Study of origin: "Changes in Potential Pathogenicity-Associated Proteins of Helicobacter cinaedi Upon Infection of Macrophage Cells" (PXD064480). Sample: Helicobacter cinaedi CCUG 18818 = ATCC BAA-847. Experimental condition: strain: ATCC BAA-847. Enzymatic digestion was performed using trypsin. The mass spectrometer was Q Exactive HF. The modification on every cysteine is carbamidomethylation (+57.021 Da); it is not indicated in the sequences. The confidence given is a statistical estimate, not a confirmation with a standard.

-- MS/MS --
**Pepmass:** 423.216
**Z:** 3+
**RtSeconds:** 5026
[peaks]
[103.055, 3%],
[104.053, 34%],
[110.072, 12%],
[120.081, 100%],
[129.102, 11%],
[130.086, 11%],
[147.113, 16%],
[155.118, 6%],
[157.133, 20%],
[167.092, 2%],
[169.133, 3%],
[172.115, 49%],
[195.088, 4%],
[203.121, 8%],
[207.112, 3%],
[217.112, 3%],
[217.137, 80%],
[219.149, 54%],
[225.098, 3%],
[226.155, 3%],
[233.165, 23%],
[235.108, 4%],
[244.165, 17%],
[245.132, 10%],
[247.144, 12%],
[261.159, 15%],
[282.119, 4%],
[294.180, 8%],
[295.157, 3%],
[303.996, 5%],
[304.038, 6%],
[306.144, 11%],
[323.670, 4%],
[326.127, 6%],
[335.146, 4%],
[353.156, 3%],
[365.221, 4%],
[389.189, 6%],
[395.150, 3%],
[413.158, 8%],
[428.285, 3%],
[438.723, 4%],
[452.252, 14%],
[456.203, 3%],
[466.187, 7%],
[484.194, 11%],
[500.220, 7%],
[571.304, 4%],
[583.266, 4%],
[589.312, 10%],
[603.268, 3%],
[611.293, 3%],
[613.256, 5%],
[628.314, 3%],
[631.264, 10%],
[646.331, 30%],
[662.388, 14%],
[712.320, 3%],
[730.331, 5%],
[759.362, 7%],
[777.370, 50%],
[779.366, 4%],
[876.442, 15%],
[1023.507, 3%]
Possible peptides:
1) MLFVMGHSAFK - secure
Elemental formula: C59H90N14O13S2
Matched intensity: 73%
Bonds covered: 9 of 10
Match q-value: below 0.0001
From protein: Uncharacterized protein (HCBAA847_0965, A0AAI8QGZ6)
Peak labels: y1+ at 147.113; y2+ at 294.180; y3+ at 365.221; y4+ at 452.252; y5+ at 589.312; y5++ at 295.157; y6+ at 646.331; y6++ at 323.670; y7+ at 777.370; y7++ at 389.189; y8+ at 876.442; y8++ at 438.723; y9+ at 1023.507; b2+ at 245.132; y1-H2O+ at 129.102; y1-NH3+ at 130.086; y5-H2O+ at 571.304; y6-H2O+ at 628.314; y7-H2O+ at 759.362; a2+ at 217.137; int. GH-CO at 167.092; int. GH at 195.088; int. FV-CO at 219.149; int. HS at 225.098; int. LF-CO at 233.165; int. FV at 247.144; int. LF at 261.159; int. GHS at 282.119; int. SAF at 306.144; int. MGH at 326.127; int. GHSA at 353.156; int. MGHS at 413.158; immonium M at 104.053; immonium H at 110.072; immonium F at 120.081